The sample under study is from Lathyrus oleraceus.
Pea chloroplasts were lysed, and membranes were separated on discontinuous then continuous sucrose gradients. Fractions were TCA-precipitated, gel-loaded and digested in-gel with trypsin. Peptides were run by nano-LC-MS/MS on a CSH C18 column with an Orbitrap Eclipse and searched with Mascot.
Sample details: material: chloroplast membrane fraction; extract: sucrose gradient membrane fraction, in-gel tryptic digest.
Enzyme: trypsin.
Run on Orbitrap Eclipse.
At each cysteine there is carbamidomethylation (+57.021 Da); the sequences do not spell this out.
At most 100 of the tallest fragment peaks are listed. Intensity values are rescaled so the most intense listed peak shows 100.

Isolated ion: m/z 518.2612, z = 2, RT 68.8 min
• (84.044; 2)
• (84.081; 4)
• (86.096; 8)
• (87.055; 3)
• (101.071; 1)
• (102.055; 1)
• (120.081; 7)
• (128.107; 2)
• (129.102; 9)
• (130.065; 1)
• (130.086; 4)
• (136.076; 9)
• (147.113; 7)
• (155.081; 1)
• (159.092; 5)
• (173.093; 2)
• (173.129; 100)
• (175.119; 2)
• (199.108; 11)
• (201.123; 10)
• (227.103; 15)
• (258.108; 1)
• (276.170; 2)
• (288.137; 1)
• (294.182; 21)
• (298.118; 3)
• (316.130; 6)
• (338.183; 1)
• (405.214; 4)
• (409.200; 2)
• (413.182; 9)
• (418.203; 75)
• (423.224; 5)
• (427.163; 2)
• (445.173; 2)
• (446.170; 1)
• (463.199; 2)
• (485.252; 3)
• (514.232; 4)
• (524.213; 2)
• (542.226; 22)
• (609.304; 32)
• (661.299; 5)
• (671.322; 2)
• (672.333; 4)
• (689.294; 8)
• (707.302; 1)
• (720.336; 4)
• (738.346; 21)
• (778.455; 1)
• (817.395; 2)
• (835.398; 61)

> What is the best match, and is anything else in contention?
SLPEWEFK (0.99)

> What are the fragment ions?
84.044	Imm-E-H2O
84.081	Imm-K-NH3
86.096	Imm-L/I
102.055	Imm-E
120.081	Imm-F
129.102	y1-H2O
130.086	y1-NH3
147.113	y1
159.092	Imm-W
173.129	a2
199.108	internal-PE-CO
201.123	b2
227.103	internal-PE
276.170	y2-H2O
288.137	internal-EW-CO
294.182	y2
298.118	internal-EW-H2O
316.130	internal-EW
405.214	y3-H2O
409.200	y6-H2O²⁺
413.182	internal-PEW
418.203	y6²⁺
423.224	y3
427.163	internal-EWE-H2O
445.173	internal-EWE
463.199	internal-WEF
542.226	internal-PEWE
609.304	y4
689.294	internal-PEWEF
720.336	y5-H2O
738.346	y5
817.395	y6-H2O
835.398	y6

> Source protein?
Sulfite reductase [ferredoxin], chloroplastic (SIR, Q75NZ0, Pisum sativum), residues 399 to 406 (not unique: other genes encoding it, 1).

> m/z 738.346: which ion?
The peak at m/z 738.346 belongs to y5, i.e. the last 5 residues (EWEFK), charge 1+.

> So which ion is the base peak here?
Peak at m/z 173.129, assigned a2: the first 2 residues (SL), charge 1+, minus CO.